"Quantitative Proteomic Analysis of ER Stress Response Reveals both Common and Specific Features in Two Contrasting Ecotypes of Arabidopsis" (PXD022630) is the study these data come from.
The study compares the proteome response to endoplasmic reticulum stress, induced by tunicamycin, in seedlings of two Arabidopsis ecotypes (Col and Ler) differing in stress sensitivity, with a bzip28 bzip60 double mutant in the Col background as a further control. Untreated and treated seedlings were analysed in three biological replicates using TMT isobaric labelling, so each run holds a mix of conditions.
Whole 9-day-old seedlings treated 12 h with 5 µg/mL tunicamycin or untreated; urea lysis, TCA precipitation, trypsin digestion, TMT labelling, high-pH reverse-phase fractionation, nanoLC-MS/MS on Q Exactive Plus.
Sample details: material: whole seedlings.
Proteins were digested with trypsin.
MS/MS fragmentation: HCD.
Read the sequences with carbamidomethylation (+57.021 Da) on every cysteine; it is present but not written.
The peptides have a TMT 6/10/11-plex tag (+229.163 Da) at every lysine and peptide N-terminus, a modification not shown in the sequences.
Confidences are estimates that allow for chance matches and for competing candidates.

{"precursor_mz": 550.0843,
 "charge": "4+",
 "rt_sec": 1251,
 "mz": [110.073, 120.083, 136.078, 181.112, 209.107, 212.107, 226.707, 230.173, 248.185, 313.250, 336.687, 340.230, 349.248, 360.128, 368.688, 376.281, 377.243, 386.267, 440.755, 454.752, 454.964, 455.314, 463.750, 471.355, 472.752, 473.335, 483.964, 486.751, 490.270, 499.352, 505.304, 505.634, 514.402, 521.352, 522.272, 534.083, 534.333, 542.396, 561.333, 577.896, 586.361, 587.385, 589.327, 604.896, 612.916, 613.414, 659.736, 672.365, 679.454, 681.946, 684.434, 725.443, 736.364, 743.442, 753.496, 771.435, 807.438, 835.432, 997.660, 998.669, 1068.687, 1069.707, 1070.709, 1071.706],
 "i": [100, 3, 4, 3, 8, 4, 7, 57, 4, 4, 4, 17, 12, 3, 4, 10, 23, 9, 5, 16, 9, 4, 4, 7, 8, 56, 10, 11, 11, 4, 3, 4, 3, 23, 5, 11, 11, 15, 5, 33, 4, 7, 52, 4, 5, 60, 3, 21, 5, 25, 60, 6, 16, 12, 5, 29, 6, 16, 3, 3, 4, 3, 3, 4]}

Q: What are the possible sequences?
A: {"FPDM(ox)VHALKPNPK": "99%"}

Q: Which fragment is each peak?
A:
Imm-H: 110.07
Imm-F: 120.08
HA-CO internal: 181.11
HA internal: 209.11
PN internal: 212.11
tag ion: 230.17
a1: 349.25
PDM(ox) internal: 360.13
y1: 376.28
b1: 377.24
y8+++: 454.96
LK internal: 471.36
y2: 473.34
b6++: 486.75
b9+++: 505.30
b9+++ isotope: 505.63
y5++: 521.35
b7++: 522.27
parent-CH4SO++++: 534.08
parent-CH4SO++++ isotope: 534.33
ALK internal: 542.40
a3: 561.33
y6++: 577.90
y3: 587.39
b3: 589.33
y7-NH3++: 604.90
y7++: 613.41
b4-CH4SO: 672.37
HALK internal: 679.45
y8++: 681.95
y4: 684.43
b4: 736.36
b5-CH4SO: 771.44
a5: 807.44
b5: 835.43

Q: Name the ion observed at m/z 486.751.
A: The peak at m/z 486.751 is b6++: the first 6 residues (FPDMVH), charge 2+.

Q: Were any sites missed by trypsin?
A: No missed sites.

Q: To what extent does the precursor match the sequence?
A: Theory gives m/z 550.0747; the error is then +17.4 ppm.

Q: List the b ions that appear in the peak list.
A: b1, b3, b4, b5, b6, b7 and b9.